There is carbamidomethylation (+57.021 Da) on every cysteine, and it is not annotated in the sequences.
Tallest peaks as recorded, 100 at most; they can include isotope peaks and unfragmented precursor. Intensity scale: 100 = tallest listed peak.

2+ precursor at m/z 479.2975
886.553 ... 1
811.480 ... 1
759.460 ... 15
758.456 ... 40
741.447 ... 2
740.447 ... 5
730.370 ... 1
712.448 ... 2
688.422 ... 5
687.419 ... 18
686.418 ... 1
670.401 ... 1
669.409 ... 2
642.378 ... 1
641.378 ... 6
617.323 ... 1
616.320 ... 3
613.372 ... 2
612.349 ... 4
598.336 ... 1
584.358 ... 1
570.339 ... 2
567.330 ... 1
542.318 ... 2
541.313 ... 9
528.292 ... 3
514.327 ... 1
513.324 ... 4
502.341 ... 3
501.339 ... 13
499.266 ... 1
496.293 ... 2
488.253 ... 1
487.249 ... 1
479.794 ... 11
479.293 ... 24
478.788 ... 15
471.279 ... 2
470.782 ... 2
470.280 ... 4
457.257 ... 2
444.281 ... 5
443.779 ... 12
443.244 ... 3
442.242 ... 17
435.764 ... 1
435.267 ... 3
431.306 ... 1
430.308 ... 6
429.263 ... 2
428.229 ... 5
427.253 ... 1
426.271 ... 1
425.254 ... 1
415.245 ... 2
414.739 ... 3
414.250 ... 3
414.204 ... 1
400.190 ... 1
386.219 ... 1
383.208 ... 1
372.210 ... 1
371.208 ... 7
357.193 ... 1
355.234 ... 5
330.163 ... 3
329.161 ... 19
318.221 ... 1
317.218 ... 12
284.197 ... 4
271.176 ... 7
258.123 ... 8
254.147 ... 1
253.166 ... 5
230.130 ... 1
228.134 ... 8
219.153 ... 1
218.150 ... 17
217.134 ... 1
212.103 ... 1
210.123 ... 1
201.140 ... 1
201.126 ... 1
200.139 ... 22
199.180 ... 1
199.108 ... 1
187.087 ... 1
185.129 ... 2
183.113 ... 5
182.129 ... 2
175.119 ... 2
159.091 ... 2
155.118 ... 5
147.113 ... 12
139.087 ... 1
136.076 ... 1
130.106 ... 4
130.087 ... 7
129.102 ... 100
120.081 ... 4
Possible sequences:
  AKAWALVAK (prob. 99%)
Modified residues: none
Theoretical neutral mass: 956.5807 Da
Error: -0.3 ppm
Residues whose order the peaks leave open: none
Interpreted peaks: 129.102 -> y1-18; 130.087 -> y1-17; 130.106 -> y1-18 iso1; 147.113 -> y1; 159.091 -> W immonium; 182.129 -> b2-18; 183.113 -> b2-17; 185.129 -> int. AL; 200.139 -> b2; 201.126 -> y2-17; 201.140 -> b2 iso1; 218.150 -> y2; 219.153 -> y2 iso1; 230.130 -> int. AW-28; 253.166 -> b3-18; 254.147 -> b3-17; 258.123 -> int. AW; 271.176 -> b3; 284.197 -> int. ALV; 317.218 -> y3; 318.221 -> y3 iso1; 329.161 -> int. AWA; 330.163 -> int. AWA iso1; 355.234 -> int. ALVA; 371.208 -> int. WAL; 372.210 -> int. WAL iso1; 386.219 -> int. KAW; 429.263 -> a4; 435.267 -> y8-17^2; 442.242 -> int. AWAL; 443.244 -> int. AWAL iso1; 443.779 -> y8^2; 444.281 -> y8^2 iso1; 457.257 -> b4; 470.280 -> int. WALV; 471.279 -> int. WALV iso1; 501.339 -> y5; 502.341 -> y5 iso1; 528.292 -> b5; 641.378 -> b6; 642.378 -> b6 iso1; 687.419 -> y6; 688.422 -> y6 iso1; 712.448 -> a7; 740.447 -> b7; 741.447 -> b7 iso1; 758.456 -> y7; 759.460 -> y7 iso1; 811.480 -> b8; 886.553 -> y8

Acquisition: Conditions of this sample: run type: standard. The technique used to fragment the peptides was HCD. The sample consists of synthetic peptides.